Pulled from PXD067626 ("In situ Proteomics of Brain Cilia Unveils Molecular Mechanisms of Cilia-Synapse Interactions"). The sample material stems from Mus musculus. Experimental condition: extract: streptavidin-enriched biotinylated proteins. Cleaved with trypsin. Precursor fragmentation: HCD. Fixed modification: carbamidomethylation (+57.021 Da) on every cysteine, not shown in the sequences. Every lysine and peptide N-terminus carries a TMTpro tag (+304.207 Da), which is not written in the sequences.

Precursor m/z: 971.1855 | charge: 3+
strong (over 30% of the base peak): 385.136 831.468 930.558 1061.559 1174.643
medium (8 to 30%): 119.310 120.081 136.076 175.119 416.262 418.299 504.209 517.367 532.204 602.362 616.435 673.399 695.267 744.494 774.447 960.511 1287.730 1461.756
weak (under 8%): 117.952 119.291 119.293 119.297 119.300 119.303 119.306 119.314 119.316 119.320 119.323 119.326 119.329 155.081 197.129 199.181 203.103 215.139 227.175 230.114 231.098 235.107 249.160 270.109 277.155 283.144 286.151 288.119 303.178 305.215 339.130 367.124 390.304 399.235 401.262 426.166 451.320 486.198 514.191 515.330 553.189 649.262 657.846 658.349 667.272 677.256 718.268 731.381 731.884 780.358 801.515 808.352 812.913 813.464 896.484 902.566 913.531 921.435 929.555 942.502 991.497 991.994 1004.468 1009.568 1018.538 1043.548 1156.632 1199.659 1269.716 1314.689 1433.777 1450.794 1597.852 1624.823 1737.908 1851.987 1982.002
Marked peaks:
ion	m/z
y1	175.12
y2	303.18
y3	416.26
y4	515.33
y5	602.36
y6	673.40
y7	774.45
y8	831.47
y9	960.51
y10	1061.56
y11	1174.64
y12	1287.73
y13	1450.79
y14	1597.85
y18	1982.00
y18++	991.50
b1	418.30
b2	517.37
b3	616.44
b4	744.49
b5	801.52
b6	930.56
b9	1199.66
b10	1314.69
b11	1461.76
b12	1624.82
b13	1737.91
y2-NH3	286.15
y3-NH3	399.24
y8-H2O	813.46
y9-H2O	942.50
y10-H2O	1043.55
y11-H2O	1156.63
y12-H2O	1269.72
b6-NH3	913.53
a1	390.30
a6	902.57
int(PG)	155.08
int(IT-H2O)	197.13
int(II-CO)	199.18
int(TE-CO)	203.10
int(IT)	215.14
int(II)	227.18
int(GTA)	230.11
int(TE)	231.10
int(YI-CO)	249.16
int(PGD)	270.11
int(YI)	277.16
int(TEG)	288.12
int(PGDD)	385.14
int(DFY)	426.17
int(PGDDF)	532.20
int(PGDDFY)	695.27
immonium F	120.08
immonium Y	136.08
intact tag	305.22
y18++ isotope	991.99
Ranking:
1. IVVQGEPGDDFYIITEGTASVLQR (prob. 99%)
Mods: only the fixed ones
Mass error: +1.6 ppm
Explained intensity: 83%
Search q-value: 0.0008
Organism: Mus musculus
Precursor neutral mass: 2910.535 Da
Order not shown by the fragments: P7-D9